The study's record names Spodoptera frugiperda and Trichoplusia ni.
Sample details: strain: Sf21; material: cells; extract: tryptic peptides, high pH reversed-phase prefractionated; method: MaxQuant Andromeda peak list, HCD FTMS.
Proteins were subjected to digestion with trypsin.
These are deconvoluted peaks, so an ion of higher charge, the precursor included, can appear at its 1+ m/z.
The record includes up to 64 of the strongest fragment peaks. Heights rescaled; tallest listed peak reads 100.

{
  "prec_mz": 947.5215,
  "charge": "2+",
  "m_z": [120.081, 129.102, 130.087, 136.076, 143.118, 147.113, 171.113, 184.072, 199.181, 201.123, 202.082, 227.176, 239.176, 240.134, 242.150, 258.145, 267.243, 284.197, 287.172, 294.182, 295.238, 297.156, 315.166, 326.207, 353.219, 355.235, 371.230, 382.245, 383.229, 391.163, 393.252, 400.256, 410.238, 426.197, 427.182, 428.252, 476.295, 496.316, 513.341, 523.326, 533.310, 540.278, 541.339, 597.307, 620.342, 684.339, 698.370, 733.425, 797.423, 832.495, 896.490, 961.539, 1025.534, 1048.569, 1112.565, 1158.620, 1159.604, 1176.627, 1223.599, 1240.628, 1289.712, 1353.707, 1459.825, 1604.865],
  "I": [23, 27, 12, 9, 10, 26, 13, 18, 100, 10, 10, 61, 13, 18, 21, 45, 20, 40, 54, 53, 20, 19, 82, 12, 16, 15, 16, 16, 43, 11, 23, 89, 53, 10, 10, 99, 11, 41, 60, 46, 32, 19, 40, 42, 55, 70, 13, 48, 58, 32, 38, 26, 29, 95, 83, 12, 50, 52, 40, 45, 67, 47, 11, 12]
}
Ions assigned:
immonium F: 120.081
y1-H2O: 129.102
y1-NH3: 130.087
internal LG-CO: 143.118
y1: 147.113
internal LG: 171.113
internal GSG-H2O: 184.072
a2: 199.181
internal LS: 201.123
internal GSG: 202.082
b2: 227.176
internal LGS-H2O: 240.134
internal LQ: 242.150
internal LGS: 258.145
b3: 284.197
y2: 294.182
internal LGSG: 315.166
b4-H2O: 353.219
internal LLQ: 355.235
b4: 371.230
internal SGM[+15.9949]V: 391.163
y3: 393.252
a5: 400.256
b5-H2O: 410.238
b5: 428.252
a6: 513.341
b6-H2O: 523.326
y5-CH4SO: 533.310
b6: 541.339
y5: 597.307
y6-CH4SO: 620.342
y6: 684.339
y7-CH4SO: 733.425
y7: 797.423
y8-CH4SO: 832.495
y8: 896.490
y9-CH4SO: 961.539
y9: 1025.534
y10-CH4SO: 1048.569
y10: 1112.565
y11-CH4SO: 1176.627
y11-NH3: 1223.599
y11: 1240.628
y12-CH4SO: 1289.712
y12: 1353.707
y14-CH4SO: 1459.825
Proposed sequence: ILGSGLLQSEVLSGM[+15.9949]VFK (prob. 0.99)
Modifications: oxidation on M15
Observed mass: 1893.028 Da